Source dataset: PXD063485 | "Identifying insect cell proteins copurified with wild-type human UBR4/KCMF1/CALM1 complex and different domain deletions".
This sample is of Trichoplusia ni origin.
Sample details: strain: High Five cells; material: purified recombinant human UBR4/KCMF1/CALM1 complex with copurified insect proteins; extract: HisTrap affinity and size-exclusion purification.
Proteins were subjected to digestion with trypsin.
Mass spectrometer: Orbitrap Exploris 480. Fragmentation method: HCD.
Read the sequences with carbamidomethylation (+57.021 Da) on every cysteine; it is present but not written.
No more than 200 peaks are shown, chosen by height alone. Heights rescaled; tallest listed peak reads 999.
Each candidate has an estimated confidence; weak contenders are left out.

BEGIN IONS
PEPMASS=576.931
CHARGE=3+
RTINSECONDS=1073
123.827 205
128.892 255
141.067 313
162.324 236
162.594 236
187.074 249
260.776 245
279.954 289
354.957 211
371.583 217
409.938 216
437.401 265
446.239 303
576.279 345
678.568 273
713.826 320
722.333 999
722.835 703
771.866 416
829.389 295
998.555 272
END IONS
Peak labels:
446.239  y4
722.333  y13^2+
771.866  y14^2+
829.389  y15^2+
187.074  b2
713.826  y13-NH3^2+
722.835  y13^2+ M+1
Shortlist:
#1 ADVSSRPENPDDSPSR | highly likely, 90%
Molecular formula: C68H109N23O30
Calculated mass: 1727.7711 Da
Explained intensity: 48%
Bond coverage: 4 of 15
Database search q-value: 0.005
Protein: Arginine-glutamic acid dipeptide repeats protein (LOC113502148, A0A7E5WF69)
Location: 257-272
Species: Trichoplusia ni
Neutral mass: 1727.771 Da
Order taken from the database: S4-D12, S13-R16